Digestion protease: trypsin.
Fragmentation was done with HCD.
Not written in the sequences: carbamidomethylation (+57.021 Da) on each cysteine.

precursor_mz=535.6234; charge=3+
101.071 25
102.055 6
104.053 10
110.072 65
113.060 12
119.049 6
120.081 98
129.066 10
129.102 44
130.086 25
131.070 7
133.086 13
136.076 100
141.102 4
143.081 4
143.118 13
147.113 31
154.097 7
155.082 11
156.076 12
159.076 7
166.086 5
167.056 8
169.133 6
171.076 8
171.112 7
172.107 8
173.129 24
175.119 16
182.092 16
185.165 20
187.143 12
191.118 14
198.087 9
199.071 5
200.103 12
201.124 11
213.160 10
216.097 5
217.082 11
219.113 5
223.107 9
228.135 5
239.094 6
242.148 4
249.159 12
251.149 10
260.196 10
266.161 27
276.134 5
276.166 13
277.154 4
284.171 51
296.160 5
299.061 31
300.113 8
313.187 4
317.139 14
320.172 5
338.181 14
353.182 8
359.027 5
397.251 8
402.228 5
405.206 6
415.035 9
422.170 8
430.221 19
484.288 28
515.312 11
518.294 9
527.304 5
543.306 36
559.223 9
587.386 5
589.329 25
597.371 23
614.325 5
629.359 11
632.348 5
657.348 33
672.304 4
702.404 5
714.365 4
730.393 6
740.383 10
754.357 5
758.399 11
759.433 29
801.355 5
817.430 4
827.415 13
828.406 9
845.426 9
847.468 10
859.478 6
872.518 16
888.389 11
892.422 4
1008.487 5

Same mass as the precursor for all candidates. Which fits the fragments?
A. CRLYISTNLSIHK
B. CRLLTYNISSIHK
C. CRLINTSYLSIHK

Choice C, CRLINTSYLSIHK.

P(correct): 99%
Labelled peaks: immonium H (110.072); y1-H2O (129.102); y1-NH3 (130.086); immonium Y (136.076); y1 (147.113); b2++ (159.076); y2-H2O (266.161); y2 (284.171); b2-NH3 (300.113); b2 (317.139); b5-H2O++ (320.172); internal-SIH (338.181); y3 (397.251); a3 (402.228); b3 (430.221); y4 (484.288); a4 (515.312); b4 (543.306); y5 (597.371); a5 (629.359); b5 (657.348); b6-H2O (740.383); b6 (758.399); a7 (817.430); b7-H2O (827.415); b7-NH3 (828.406); b7 (845.426); y7 (847.468); b8 (1008.487)
Looks chimeric with: QAIGIALETR (2+), giving y1 (175.119); b2 (200.103); y2 (276.166); b3 (313.187); y3 (405.206); y4 (518.294); y5 (589.329); y7 (759.433); y8 (872.518)